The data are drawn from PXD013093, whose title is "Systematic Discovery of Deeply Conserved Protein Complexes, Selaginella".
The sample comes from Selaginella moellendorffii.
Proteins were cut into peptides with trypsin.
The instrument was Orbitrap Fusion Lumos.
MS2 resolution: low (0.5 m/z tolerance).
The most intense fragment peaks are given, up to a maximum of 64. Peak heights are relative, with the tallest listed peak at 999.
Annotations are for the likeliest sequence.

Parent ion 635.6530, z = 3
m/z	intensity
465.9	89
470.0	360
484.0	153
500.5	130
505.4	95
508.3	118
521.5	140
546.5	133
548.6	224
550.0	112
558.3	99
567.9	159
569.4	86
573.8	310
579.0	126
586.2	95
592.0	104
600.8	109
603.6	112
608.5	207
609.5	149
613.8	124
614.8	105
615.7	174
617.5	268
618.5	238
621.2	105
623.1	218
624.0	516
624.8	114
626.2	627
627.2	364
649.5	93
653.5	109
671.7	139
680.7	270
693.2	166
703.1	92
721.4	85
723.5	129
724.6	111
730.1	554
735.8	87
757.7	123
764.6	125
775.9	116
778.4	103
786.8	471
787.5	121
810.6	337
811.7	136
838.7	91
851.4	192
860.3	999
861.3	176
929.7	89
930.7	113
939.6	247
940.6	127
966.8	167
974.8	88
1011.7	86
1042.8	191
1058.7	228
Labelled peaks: {"y5": 521.5, "y6 +S": 608.5, "y7 +D": 723.5, "y8 +S": 810.6, "y9 +E": 939.6, "y12^2 +HGI": 624.0, "y13^2 +I": 680.7, "y14^2 +V": 730.1, "y15^2 +I": 786.8, "y16^2 +F": 860.3, "y16^3": 573.8, "b5": 546.5, "b9": 966.8, "b9^2": 484.0, "b10^2 +E": 548.6, "b11^2 +S": 592.0, "b12^2 +D": 649.5, "b13^2 +S": 693.2, "y8 13C": 811.7, "y9 13C": 940.6}
Putative peptide: GEFIVIHGIESDSAATMK
Probability correct: 0.99
PTMs: none | Theoretical neutral mass: 1903.9350 Da | Precursor mass error: +1.2 ppm | Share of listed intensity explained: 45% | Neutral mass: 1903.937 Da